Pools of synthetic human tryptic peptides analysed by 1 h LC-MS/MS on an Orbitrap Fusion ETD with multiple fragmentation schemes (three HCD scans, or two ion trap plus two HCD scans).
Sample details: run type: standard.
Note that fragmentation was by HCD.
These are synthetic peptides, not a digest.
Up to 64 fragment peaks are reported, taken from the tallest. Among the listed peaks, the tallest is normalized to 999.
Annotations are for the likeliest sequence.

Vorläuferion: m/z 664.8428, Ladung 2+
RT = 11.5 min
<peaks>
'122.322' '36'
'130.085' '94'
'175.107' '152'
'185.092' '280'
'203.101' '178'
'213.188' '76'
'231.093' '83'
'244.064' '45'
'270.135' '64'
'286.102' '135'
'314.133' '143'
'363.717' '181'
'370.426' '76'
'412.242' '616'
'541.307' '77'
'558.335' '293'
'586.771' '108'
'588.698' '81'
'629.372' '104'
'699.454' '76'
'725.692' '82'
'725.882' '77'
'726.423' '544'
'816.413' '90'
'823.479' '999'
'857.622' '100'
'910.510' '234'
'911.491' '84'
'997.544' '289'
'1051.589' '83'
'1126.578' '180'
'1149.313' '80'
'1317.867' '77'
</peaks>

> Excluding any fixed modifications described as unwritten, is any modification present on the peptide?
No, there is none to report.

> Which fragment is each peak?
558.335 y5 | 629.372 y6 | 726.423 y7 | 363.717 y7^2+ | 823.479 y8 | 412.242 y8^2+ | 910.510 y9 | 997.544 y10 | 1126.578 y11 | 203.101 b2 | 541.307 y5-NH3 | 185.092 b2-H2O | 314.133 b3-H2O | 175.107 a2

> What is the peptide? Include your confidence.
TTESSPPAPSKAR 99%

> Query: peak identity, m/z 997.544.
Peak m/z 997.544 -> y10: the last 10 residues (SSPPAPSKAR), charge 1+.

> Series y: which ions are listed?
y5, y6, y7, y8, y9, y10 and y11.

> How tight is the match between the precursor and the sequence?
Theory gives m/z 664.8439; the error is then -1.6 ppm.

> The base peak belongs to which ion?
m/z 823.479 is assigned as y8, that is, the last 8 residues (PPAPSKAR), charge 1+.